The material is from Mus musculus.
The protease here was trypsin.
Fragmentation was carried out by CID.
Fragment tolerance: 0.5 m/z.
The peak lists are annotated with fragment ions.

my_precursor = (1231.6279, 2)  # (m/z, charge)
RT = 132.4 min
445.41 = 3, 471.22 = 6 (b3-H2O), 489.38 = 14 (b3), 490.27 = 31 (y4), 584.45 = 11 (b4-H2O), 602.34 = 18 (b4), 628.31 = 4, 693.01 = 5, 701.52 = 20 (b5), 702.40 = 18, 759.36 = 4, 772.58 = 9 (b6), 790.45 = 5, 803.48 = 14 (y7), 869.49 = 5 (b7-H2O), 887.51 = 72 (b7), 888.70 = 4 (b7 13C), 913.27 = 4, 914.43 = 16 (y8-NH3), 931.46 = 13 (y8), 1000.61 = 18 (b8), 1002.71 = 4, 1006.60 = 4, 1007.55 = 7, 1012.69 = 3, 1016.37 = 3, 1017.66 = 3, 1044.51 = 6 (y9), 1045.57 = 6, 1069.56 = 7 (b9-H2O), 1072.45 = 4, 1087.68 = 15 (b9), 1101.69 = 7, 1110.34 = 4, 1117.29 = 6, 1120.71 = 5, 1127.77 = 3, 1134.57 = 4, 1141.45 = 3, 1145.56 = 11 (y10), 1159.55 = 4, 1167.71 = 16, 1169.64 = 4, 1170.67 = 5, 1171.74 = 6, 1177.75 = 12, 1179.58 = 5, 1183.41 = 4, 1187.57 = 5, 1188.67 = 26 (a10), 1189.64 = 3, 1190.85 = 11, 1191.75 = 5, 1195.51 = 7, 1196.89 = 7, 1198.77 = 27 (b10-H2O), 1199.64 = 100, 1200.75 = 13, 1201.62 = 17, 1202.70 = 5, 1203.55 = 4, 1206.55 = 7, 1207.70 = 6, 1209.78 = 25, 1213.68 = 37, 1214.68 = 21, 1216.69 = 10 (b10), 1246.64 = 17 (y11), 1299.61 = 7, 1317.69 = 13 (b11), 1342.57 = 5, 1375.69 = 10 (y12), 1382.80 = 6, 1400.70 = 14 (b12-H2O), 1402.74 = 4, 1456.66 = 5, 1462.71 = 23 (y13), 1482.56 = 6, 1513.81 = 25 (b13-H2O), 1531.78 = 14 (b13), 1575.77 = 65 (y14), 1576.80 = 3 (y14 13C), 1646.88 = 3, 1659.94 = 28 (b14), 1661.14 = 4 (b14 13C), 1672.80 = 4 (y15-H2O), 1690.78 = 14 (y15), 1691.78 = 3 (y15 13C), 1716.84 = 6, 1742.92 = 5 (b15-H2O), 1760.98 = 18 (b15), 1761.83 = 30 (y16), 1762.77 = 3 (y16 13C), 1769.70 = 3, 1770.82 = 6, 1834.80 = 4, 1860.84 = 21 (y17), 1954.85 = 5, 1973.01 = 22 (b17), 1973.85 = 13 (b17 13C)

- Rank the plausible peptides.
  (tmt)-SATIVADLSETTIQTPDGEER
Estimated confidence: very high
Other possibilities: nothing close

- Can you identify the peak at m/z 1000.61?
  m/z: 1000.61 | Ion: b8 | Description: the first 8 residues (SATIVADL), charge 1+

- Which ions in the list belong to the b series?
  b3, b4, b5, b6, b7, b8, b9, b10, b11, b13, b14, b15 and b17.

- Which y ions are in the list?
  y4, y7, y8, y9, y10, y11, y12, y13, y14, y15, y16 and y17.

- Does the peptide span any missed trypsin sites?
  No site was missed.